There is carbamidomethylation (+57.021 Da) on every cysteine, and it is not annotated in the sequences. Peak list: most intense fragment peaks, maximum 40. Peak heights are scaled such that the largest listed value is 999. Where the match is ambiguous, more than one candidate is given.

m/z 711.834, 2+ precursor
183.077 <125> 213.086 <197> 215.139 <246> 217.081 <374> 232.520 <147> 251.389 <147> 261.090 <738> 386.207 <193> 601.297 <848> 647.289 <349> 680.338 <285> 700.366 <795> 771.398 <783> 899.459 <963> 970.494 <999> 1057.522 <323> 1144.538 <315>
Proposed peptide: IRDTDVAQASSEM, 99%
Modified residues: none
Calculated monoisotopic mass: 1421.6457 Da
Explained intensity: 81%
Bond coverage: 7 of 12
Precursor neutral mass: 1421.653 Da
Cleavage: one end was not made by the enzyme
Order not fixed by the main ion series: I1-D5, E12-M13
Annotation: b5+ (601.297) | b6+ (700.366) | b7+ (771.398) | b7++ (386.207) | b8+ (899.459) | b9+ (970.494) | b10+ (1057.522) | b11+ (1144.538) | y2-H2O+ (261.090) | DT internal (217.081)

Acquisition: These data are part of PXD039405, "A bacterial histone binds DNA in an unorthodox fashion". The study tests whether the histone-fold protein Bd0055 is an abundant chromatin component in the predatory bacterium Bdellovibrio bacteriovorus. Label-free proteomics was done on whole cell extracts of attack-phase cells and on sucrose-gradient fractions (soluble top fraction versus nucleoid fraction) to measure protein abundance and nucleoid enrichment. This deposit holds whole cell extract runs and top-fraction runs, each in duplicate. Conditions of this sample: organism: Bdellovibrio bacteriovorus; material: cells; extract: whole cell extract; method: Q Exactive, HCD, 120 min gradient. The sample was digested using trypsin. Fragmented by HCD.